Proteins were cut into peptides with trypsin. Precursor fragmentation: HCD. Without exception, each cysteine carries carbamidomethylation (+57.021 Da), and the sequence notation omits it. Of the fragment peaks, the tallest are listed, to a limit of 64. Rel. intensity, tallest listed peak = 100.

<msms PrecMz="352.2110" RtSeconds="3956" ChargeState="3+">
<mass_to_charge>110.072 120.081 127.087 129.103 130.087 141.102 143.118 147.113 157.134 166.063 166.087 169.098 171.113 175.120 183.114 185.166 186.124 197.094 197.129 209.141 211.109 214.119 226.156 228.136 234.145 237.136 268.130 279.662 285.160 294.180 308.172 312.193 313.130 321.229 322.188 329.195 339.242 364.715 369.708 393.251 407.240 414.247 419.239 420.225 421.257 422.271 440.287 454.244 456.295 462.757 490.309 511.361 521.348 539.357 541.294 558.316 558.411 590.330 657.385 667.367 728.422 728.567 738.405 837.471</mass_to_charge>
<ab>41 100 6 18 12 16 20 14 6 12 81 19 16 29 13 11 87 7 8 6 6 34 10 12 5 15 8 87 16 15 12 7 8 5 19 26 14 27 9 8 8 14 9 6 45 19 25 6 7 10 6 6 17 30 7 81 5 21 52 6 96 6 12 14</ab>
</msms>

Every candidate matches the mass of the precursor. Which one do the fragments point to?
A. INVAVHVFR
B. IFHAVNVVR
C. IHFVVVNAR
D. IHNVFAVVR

Option: A; peptide: INVAVHVFR.

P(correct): 99%
Annotated peaks:
mz,ion
110.072,imm(H)
120.081,imm(F)
143.118,int(VA-CO)
171.113,int(VA)
175.120,y1
186.124,int(NV-CO)
209.141,int(VH-CO)
211.109,b2-NH3
214.119,int(NV)
228.136,b2
237.136,int(VH)
279.662,y4²⁺
308.172,int(AVH)
322.188,y2
329.195,y5²⁺
364.715,y6²⁺
407.240,int(VAVH)
414.247,y7²⁺
421.257,y3
462.757,y8-NH3²⁺
541.294,y4-NH3
558.316,y4
657.385,y5
728.422,y6